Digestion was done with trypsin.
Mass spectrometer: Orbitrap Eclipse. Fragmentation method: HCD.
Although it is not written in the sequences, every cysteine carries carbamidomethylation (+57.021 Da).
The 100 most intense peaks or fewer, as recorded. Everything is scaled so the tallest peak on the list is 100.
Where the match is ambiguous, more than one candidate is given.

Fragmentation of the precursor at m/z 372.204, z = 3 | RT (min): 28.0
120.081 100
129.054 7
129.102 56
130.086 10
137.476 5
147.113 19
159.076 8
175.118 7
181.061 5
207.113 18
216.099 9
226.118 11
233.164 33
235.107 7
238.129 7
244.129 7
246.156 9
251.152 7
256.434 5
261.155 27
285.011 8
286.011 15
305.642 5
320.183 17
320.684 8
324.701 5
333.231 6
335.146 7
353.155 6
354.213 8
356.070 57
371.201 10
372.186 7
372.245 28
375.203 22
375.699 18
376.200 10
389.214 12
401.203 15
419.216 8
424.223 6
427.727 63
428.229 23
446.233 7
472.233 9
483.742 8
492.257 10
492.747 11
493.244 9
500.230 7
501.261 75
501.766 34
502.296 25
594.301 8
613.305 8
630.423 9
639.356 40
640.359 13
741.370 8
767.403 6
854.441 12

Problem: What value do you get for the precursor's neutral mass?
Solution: 1113.590 Da, i.e. (m/z − 1.00728) × 3.

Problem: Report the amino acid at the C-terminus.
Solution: Lysine [K].

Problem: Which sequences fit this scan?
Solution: IFSQHLQNK
Reliability: 99%

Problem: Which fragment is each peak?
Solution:
147.113 → y1
389.214 → y3
502.296 → y4
639.356 → y5
320.183 → y5^2+
767.403 → y6
501.261 → y8^2+
261.155 → b2
613.305 → b5
854.441 → b7
427.727 → b7^2+
129.102 → y1-18
130.086 → y1-17
244.129 → y2-17
371.201 → y3-18
375.699 → y6-17^2+
492.257 → y8-18^2+
492.747 → y8-17^2+
419.216 → b7-17^2+
233.164 → a2
207.113 → internal FS-28
216.099 → internal SQ
235.107 → internal FS
251.152 → internal HL
335.146 → internal SQH-18
353.155 → internal SQH
120.081 → imm F
320.684 → y5^2+ isotope
376.200 → y6-17^2+ isotope
428.229 → b7^2+ isotope
493.244 → y8-17^2+ isotope
501.766 → y8^2+ isotope
640.359 → y5 isotope

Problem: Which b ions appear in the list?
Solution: b2, b5 and b7.